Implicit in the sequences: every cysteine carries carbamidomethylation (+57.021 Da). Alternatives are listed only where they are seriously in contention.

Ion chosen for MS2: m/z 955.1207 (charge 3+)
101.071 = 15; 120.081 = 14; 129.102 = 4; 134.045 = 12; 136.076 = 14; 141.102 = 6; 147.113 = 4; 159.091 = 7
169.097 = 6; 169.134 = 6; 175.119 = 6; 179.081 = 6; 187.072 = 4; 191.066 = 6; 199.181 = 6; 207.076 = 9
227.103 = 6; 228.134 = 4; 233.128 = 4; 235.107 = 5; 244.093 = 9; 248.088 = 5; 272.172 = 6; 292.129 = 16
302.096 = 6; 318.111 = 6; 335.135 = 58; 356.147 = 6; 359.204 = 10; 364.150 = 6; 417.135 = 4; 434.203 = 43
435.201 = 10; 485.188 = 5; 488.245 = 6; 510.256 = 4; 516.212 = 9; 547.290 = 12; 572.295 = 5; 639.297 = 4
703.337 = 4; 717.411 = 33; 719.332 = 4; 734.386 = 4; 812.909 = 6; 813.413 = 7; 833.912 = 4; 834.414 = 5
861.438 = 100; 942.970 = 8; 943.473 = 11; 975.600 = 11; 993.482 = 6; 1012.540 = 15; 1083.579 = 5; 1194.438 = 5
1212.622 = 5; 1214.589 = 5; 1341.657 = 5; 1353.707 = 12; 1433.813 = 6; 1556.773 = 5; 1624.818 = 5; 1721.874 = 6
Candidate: [Carbamyl]-YQVLDGEMYPPSVEEAPVLMHYPR
How sure: very strong, 99%
Alternatives: -
Molecular formula: C129H191N31O39S2; Theoretical neutral mass: 2862.3357 Da; Precursor mass error: +1.6 ppm; Taxon: Homo sapiens; Observed mass: 2862.340 Da; Order taken from the database: D5-G6, E7-M8, P11-V13, P17-L19, H21-Y22
Labelled peaks:
101.071 = 15 Q immonium; 120.081 = 14 ?; 129.102 = 4 ?; 134.045 = 12 ?; 136.076 = 14 Y immonium; 141.102 = 6 int AP-CO; 147.113 = 4 ?; 159.091 = 7 ?
169.097 = 6 int AP; 169.134 = 6 ?; 175.119 = 6 y1+; 179.081 = 6 a1+; 187.072 = 4 int GE; 191.066 = 6 ?; 199.181 = 6 ?; 207.076 = 9 b1+
227.103 = 6 ?; 228.134 = 4 int QV; 233.128 = 4 ?; 235.107 = 5 ?; 244.093 = 9 ?; 248.088 = 5 ?; 272.172 = 6 y2+; 292.129 = 16 ?
302.096 = 6 int DGE; 318.111 = 6 b2-NH3+; 335.135 = 58 b2+; 356.147 = 6 ?; 359.204 = 10 ?; 364.150 = 6 ?; 417.135 = 4 ?; 434.203 = 43 b3+
435.201 = 10 ?; 485.188 = 5 ?; 488.245 = 6 ?; 510.256 = 4 int PPSVE; 516.212 = 9 ?; 547.290 = 12 b4+; 572.295 = 5 y4+; 639.297 = 4 int PPSVEE
703.337 = 4 y5+; 717.411 = 33 ?; 719.332 = 4 b6+; 734.386 = 4 ?; 812.909 = 6 y14++; 813.413 = 7 y14++ isotope; 833.912 = 4 ?; 834.414 = 5 ?
861.438 = 100 y15++; 942.970 = 8 y16++; 943.473 = 11 y16++ isotope; 975.600 = 11 ?; 993.482 = 6 ?; 1012.540 = 15 y8+; 1083.579 = 5 y9+; 1194.438 = 5 ?
1212.622 = 5 y10+; 1214.589 = 5 ?; 1341.657 = 5 y11+; 1353.707 = 12 ?; 1433.813 = 6 ?; 1556.773 = 5 ?; 1624.818 = 5 y14+; 1721.874 = 6 y15+

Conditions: The biological source of the sample is Homo sapiens. Protein digestion was performed with trypsin. Peptide fragmentation: HCD.